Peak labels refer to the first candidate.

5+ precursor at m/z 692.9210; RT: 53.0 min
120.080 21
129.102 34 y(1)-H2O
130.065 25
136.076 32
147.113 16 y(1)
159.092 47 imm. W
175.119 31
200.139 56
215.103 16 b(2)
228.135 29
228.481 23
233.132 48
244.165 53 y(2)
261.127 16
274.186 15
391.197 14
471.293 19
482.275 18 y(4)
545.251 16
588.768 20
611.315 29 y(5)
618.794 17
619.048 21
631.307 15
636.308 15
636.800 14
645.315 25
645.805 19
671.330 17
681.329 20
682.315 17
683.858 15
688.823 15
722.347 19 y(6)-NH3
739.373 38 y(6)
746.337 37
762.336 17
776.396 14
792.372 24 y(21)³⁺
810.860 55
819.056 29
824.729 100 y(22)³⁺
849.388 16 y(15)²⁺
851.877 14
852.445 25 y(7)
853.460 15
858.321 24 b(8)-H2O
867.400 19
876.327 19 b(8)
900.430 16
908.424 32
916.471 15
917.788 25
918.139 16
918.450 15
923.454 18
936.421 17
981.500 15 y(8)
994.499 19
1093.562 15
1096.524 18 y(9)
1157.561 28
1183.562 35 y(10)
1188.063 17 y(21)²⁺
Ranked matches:
#1 VDDSEGSWIPPGEKEHGQESLSDELQETHPK - fairly confident
Mods: none | Calculated mass: 3459.5703 Da | Share of listed intensity explained: 36% | Protein match: Zinc finger protein 691 (ZNF691, Q5VV52) | Residues: 56-86 | Species: Homo sapiens | Observed mass: 3459.569 Da | Residues the ladder does not order: V1-D2, D3-W8, P11-H16, G17-L21, T28-H29

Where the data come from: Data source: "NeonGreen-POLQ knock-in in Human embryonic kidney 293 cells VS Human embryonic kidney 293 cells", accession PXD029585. Sample origin: Homo sapiens. Pull-down of endogenously NeonGreen-tagged DNA polymerase theta (Polθ) from nuclear extracts of HEK-293T knock-in cells to identify its binding partners, compared with the same beads incubated in extracts of untagged parental HEK cells. The study addresses how Polθ repairs DNA double-strand breaks in mitosis and interacts with homologous recombination proteins; three independent experiments were analysed. Sample details: strain: HEK-293T; material: nuclear extract; extract: mNeonGreen-Trap immunoprecipitation. Digestion: trypsin. Note that the data were acquired on Orbitrap Exploris 480 with HCD fragmentation.